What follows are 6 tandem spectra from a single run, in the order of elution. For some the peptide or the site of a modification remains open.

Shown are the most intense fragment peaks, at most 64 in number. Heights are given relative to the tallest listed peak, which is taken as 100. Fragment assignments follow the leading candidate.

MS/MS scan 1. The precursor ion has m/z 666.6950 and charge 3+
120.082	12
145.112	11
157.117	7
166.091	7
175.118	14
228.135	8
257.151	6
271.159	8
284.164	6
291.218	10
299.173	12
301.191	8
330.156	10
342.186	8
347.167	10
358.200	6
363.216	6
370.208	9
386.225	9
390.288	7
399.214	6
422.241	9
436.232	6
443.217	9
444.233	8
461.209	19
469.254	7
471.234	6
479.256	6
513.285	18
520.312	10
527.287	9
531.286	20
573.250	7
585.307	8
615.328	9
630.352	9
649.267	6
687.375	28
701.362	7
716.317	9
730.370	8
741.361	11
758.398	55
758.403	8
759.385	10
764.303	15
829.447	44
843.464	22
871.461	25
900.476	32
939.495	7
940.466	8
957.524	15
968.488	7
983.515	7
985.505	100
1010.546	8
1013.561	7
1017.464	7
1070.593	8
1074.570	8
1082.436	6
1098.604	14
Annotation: 175.118 (y1), 228.135 (int(LN)), 257.151 (b3 2+), 342.186 (b5-H2O 2+), 347.167 (y3), 370.208 (int(NLAA)), 436.232 (b7 2+), 443.217 (y4-NH3), 513.285 (b3), 531.286 (y5), 630.352 (y6), 687.375 (y7), 701.362 (b5), 741.361 (b6-NH3), 758.398 (b6), 758.403 (y8), 829.447 (y9), 871.461 (b7), 900.476 (y10), 968.488 (b8-NH3), 985.505 (b8), 1013.561 (y11), 1070.593 (a9), 1098.604 (b9)
Ranking:
* (itraq4)-RPDTSGLNLAAAGVALGDR	99%

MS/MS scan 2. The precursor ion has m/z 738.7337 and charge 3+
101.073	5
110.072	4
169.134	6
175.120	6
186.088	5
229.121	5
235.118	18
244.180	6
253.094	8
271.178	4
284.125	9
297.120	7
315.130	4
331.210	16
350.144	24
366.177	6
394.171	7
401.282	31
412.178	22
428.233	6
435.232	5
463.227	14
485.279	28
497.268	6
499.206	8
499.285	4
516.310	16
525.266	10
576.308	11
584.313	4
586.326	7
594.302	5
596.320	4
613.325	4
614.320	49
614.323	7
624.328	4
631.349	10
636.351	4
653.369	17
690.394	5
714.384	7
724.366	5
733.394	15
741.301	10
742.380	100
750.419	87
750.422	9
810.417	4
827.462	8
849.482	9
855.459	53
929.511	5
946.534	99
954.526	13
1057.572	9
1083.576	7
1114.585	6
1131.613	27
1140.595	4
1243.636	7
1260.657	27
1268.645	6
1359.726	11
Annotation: 110.072 (immonium H), 175.120 (y1), 235.118 (int(PH)), 244.180 (b1), 271.178 (y2-NH3), 315.130 (int(GEQ)), 331.210 (b2), 350.144 (int(PHD)), 366.177 (int(HDI)), 401.282 (y3), 412.178 (int(PGEQ)), 463.227 (int(PHDI)), 485.279 (b4), 499.285 (y4-NH3), 516.310 (y4), 525.266 (int(PGEQL)), 576.308 (int(PHDIL)), 586.326 (a5), 596.320 (b5-H2O), 614.323 (b5), 624.328 (int(PGEQLV)), 636.351 (y5-NH3), 653.369 (y5), 714.384 (a6), 724.366 (b6-H2O), 733.394 (y6-NH3), 742.380 (b6), 750.422 (y6), 827.462 (a7), 849.482 (y7), 855.459 (b7), 929.511 (y8-NH3), 946.534 (y8), 954.526 (b8), 1057.572 (y9-NH3), 1083.576 (b9), 1114.585 (y10-NH3), 1131.613 (y10), 1140.595 (b10), 1243.636 (y11-NH3), 1260.657 (y11), 1268.645 (b11), 1359.726 (y12)
Ranking:
* (itraq4)-VSPGEQLVEGQPVPHDILR	99%

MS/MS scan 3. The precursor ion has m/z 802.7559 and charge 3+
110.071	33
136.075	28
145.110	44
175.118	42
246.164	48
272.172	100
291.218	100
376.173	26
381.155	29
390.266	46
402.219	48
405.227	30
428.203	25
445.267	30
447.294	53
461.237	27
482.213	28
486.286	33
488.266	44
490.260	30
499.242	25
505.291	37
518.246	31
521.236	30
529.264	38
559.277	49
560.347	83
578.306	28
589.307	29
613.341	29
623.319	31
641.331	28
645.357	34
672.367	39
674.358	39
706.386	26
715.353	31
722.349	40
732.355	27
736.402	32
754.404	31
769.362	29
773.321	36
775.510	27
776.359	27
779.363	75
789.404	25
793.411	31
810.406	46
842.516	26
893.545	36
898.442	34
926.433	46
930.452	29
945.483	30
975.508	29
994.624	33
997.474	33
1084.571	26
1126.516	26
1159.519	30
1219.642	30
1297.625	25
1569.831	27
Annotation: 136.075 (immonium Y), 145.110 (intact tag), 291.218 (y1), 559.277 (b4), 722.349 (b5), 779.363 (b6), 893.545 (y7), 898.442 (a7), 926.433 (b7), 994.624 (y8), 997.474 (b8), 1126.516 (b9)
Ranking:
* (itraq4)-ADIDYGFAEANTTYGIIGVK(itraq4)	90%

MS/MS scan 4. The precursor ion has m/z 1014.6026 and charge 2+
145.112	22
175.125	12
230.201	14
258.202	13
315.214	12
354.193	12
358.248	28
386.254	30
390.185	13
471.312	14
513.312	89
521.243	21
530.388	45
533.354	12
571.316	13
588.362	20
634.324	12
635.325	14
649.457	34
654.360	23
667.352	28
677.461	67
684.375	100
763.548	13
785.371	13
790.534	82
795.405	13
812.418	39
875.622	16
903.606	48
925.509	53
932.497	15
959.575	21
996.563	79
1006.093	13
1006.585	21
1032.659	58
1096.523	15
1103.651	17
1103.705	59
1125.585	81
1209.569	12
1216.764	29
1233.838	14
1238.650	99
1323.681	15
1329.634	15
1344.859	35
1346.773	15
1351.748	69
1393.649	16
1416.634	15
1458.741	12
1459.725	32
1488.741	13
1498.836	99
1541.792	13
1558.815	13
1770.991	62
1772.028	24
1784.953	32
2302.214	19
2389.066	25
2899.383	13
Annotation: 230.201 (a1), 530.388 (b2), 533.354 (int(K(itraq4)FL)), 649.457 (a3), 667.352 (y6-NH3), 677.461 (b3), 684.375 (y6), 790.534 (b4), 795.405 (y7-NH3), 812.418 (y7), 875.622 (a5), 903.606 (b5), 925.509 (y8), 996.563 (y9), 1006.093 (parent-NH3 2+), 1032.659 (b6), 1103.705 (b7), 1125.585 (y10), 1216.764 (b8), 1344.859 (b9), 1351.748 (y12), 1498.836 (y13), 1770.991 (y14)
Ranking:
* (itraq4)-LK(itraq4)FLIEALQPQGVQR	99%

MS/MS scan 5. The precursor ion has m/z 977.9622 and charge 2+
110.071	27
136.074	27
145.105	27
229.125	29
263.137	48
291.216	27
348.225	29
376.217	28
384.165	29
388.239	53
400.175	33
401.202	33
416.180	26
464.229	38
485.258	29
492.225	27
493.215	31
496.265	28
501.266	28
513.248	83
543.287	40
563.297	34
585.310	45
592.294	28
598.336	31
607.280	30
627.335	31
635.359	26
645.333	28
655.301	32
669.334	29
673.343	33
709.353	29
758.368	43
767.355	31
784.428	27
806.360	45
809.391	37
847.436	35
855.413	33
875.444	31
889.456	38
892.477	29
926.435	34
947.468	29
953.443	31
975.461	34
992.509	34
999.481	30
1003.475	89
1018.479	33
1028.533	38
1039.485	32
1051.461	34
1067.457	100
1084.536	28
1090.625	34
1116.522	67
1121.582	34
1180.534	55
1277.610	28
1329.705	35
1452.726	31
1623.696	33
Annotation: 263.137 (y2), 376.217 (y3), 543.287 (b4-CH4SO), 607.280 (b4), 758.368 (b7-CH4SO), 1067.457 (b9), 1116.522 (y10-NH3), 1180.534 (b10), 1277.610 (b11)
Ranking:
* (itraq4)-M(ox)SEVTGGMNIPGMNLPF	70%
* (itraq4)-MSEVTGGM(ox)NIPGMNLPF	20%

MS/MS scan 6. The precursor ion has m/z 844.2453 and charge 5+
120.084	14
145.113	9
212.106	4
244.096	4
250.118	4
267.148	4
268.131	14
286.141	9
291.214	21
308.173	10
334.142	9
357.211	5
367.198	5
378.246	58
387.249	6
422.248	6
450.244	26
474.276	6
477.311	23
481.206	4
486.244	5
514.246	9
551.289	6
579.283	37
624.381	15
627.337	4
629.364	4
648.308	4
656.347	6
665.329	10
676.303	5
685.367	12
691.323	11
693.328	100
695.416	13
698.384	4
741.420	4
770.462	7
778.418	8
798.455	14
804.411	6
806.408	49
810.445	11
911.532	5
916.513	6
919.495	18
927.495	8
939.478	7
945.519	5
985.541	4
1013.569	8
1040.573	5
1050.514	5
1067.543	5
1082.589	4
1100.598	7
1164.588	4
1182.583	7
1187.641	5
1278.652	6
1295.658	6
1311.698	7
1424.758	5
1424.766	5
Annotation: 120.084 (immonium F), 286.141 (int(PST)), 291.214 (y1), 308.173 (b1), 378.246 (y2), 422.248 (a3), 450.244 (b3), 474.276 (int(GGK(itraq4)S)), 477.311 (y3), 481.206 (int(FFAD)), 514.246 (int(PSTVE)), 551.289 (a4), 579.283 (b4), 624.381 (y4), 665.329 (a5), 676.303 (b5-NH3), 693.328 (b5), 695.416 (y5), 778.418 (a6), 806.408 (b6), 810.445 (y6), 919.495 (b7), 939.478 (y7), 1050.514 (y8-NH3), 1067.543 (y8), 1182.583 (y9), 1295.658 (y10)
Ranking:
* (itraq4)-YAAENIIPSTVELGGK(itraq4)SPNIFFADVLDQEDAFVSK(itraq4)	90%

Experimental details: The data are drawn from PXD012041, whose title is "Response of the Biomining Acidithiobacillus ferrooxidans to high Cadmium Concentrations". This one is from Acidithiobacillus ferrooxidans ATCC 53993. Proteins were cut into peptides with trypsin. Mass spectrometer: TripleTOF 5600.